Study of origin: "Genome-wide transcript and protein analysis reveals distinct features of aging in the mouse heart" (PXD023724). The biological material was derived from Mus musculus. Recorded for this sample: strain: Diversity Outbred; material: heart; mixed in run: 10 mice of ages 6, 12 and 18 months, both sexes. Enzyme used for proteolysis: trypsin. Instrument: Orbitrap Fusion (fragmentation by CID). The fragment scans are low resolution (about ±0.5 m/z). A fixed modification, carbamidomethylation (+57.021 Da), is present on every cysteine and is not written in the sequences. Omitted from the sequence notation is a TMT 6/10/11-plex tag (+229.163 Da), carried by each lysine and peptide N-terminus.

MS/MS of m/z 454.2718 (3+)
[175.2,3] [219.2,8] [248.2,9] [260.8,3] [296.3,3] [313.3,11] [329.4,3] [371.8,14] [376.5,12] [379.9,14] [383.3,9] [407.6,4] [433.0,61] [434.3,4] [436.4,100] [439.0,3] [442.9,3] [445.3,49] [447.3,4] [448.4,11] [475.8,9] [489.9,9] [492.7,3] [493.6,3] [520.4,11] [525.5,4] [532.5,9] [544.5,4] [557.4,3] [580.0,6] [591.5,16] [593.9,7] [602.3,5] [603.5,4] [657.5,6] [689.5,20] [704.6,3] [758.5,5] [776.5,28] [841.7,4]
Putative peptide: LNSLIAHAHR (prob. 90%)
Monoisotopic mass: 1359.7938 Da; Precursor error: -0.2 ppm; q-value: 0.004; Order not fixed by the main ion series: L1-S3
Peaks accounted for:
175.2 → y1
260.8 → y4^2+
383.3 → y3
448.4 → p-H2O^3+
489.9 → b7^2+
520.4 → y4
525.5 → b8^2+
544.5 → b3
591.5 → y5
593.9 → b9^2+
657.5 → b4
704.6 → y6
841.7 → b6